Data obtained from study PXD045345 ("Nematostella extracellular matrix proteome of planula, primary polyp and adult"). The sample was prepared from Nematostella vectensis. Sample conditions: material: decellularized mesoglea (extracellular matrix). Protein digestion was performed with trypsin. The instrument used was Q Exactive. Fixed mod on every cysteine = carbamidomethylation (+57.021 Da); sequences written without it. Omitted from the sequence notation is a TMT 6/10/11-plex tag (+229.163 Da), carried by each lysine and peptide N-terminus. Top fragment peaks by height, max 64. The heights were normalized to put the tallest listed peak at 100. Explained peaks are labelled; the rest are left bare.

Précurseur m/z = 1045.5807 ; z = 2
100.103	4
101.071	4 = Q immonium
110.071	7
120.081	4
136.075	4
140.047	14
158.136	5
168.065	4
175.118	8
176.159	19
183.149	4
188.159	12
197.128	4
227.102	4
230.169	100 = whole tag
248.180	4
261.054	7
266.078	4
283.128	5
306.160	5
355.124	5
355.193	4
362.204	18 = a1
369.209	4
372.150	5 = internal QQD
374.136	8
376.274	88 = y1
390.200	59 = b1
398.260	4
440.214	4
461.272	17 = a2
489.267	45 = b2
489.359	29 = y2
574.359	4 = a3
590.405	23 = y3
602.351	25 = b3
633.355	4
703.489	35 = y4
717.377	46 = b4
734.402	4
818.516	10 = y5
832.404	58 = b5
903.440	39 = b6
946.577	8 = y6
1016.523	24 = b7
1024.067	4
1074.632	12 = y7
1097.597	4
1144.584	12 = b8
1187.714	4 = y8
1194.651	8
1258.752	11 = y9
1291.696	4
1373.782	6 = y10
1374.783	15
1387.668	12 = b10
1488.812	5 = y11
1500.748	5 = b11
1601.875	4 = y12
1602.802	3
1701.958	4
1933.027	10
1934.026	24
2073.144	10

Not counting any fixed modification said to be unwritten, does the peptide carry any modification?
Nope.

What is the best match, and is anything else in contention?
#1 CVIDDAIQQDLTIK - 99%